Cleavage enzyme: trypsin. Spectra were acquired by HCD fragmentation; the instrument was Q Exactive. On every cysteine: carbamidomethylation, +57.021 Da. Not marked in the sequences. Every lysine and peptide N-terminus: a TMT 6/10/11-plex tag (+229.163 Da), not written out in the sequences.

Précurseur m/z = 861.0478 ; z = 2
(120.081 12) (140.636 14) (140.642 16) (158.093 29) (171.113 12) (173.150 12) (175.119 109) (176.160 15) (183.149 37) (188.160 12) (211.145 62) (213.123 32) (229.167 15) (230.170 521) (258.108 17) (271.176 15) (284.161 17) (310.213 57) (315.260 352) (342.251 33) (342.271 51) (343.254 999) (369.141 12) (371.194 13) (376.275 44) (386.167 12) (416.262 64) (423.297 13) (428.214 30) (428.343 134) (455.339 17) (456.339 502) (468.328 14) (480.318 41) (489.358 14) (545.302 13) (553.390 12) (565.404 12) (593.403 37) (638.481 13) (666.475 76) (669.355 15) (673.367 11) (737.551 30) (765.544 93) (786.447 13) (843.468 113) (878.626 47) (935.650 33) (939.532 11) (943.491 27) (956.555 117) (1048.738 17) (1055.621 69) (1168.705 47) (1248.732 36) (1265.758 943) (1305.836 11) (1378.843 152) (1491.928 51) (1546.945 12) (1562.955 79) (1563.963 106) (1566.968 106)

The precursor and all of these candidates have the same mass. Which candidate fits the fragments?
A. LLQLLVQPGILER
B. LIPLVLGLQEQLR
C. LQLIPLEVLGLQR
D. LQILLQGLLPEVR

B.

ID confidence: 99%
Interpreted peaks: {"y1": 175.119, "y3": 416.262, "y4": 545.302, "y5": 673.367, "y6": 786.447, "y7": 843.468, "y8": 956.555, "y9": 1055.621, "y10": 1168.705, "y11": 1265.758, "y12": 1378.843, "b1": 343.254, "b2": 456.339, "b3": 553.390, "b4": 666.475, "b5": 765.544, "b6": 878.626, "b7": 935.650, "b8": 1048.738, "b10": 1305.836, "y1-NH3": 158.093, "y2-NH3": 271.176, "y8-NH3": 939.532, "y11-NH3": 1248.732, "a1": 315.260, "a2": 428.343, "a4": 638.481, "a5": 737.551, "int. LG": 171.113, "int. IP-CO": 183.149, "int. IP": 211.145, "int. QE": 258.108, "int. PLV": 310.213, "int. LQE": 371.194, "int. QEQ": 386.167, "int. IPLV": 423.297, "int. GLQE": 428.214, "int. PLVLG": 480.318, "int. PLVLGL": 593.403, "intact tag": 230.170}